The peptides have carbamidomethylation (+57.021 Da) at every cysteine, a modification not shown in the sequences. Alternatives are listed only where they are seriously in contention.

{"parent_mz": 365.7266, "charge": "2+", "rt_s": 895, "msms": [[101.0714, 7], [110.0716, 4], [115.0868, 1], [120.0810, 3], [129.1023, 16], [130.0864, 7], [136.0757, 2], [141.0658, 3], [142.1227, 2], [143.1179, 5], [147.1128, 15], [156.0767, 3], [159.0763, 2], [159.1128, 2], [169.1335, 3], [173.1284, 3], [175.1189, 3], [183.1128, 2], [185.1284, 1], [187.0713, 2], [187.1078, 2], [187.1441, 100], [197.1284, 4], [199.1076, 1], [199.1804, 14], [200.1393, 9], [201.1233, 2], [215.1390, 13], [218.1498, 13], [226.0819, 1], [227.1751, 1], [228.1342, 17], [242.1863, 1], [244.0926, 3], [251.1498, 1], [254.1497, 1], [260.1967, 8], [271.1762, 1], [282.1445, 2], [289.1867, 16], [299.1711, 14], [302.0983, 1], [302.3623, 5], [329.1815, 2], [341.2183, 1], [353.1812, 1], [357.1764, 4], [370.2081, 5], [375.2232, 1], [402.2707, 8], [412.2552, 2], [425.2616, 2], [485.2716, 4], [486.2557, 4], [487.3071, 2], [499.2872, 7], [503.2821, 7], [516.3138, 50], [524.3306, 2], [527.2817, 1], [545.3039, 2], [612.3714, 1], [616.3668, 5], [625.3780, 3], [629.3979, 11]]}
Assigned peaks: [(147.11, "y1 +K"), (218.15, "y2 +A"), (289.19, "y3 +A"), (402.27, "y4 +L"), (516.31, "y5 +N"), (629.40, "y6 +L"), (215.14, "b2 +TL"), (329.18, "b3 +N"), (129.10, "y1-H2O"), (130.09, "y1-NH3"), (200.14, "y2-H2O"), (201.12, "y2-NH3"), (271.18, "y3-H2O"), (499.29, "y5-NH3"), (612.37, "y6-NH3"), (197.13, "b2-H2O"), (187.14, "a2"), (185.13, "LA internal"), (228.13, "LN internal"), (299.17, "NLA internal"), (341.22, "LNL internal"), (370.21, "NLAA internal"), (412.26, "LNLA internal")]
Likeliest peptide: TLNLAAK, 0.99
Elemental formula: C32H59N9O10; Calculated monoisotopic mass: 729.4385 Da; Cleavages seen: 6 of 6; Protein match: Large ribosomal subunit protein uL10 (rplJ, Q5ZYQ2); Protein positions: 2-8; Taxon: Legionella pneumophila

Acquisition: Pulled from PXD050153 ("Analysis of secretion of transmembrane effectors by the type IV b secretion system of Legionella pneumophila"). The sample originates from Legionella pneumophila. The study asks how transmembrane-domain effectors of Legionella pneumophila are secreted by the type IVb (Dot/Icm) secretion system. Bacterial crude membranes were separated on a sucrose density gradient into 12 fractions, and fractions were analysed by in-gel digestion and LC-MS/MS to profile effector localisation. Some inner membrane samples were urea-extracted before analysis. Digestion: trypsin. Instrument: Q Exactive; fragmentation: HCD.